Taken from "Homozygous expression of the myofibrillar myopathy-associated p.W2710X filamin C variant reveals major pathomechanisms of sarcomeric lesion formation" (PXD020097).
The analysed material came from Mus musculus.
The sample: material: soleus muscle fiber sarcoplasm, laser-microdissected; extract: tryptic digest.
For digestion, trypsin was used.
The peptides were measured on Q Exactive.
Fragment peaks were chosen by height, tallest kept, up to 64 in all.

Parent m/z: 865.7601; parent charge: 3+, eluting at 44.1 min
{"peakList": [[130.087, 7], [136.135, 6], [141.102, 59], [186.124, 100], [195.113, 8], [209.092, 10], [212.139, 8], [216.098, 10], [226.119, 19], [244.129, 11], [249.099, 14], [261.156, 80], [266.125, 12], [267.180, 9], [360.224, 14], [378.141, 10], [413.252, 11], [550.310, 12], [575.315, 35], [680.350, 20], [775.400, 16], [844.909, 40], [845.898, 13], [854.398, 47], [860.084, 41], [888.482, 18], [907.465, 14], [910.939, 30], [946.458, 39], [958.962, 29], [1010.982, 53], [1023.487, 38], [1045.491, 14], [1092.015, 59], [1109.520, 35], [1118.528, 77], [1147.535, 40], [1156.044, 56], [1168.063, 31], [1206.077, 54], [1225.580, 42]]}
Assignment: (cam)-KVQHELDEAEERADIAESQVNK 65%; or K(cam)VQHELDEAEERADIAESQVNK 25%
The doubt is over which residue is modified.
Annotation for the first candidate:
y1-NH3+ 130.087
b1+ 186.124
SQ internal 216.098
y2-NH3+ 244.129
y2+ 261.156
QH internal 266.125
b2-H2O+ 267.180
y3+ 360.224
b3+ 413.252
b4+ 550.310
y5+ 575.315
y12++ 680.350
y7+ 775.400
y15++ 844.909
b14++ 854.398
prec-NH3+++ 860.084
y8+ 888.482
b7+ 907.465
b15++ 910.939
b16++ 946.458
y17++ 958.962
b17++ 1010.982
y18++ 1023.487
b18-H2O++ 1045.491
y19++ 1092.015
b19-H2O++ 1109.520
b19++ 1118.528
y20-NH3++ 1147.535
y20++ 1156.044
b20++ 1168.063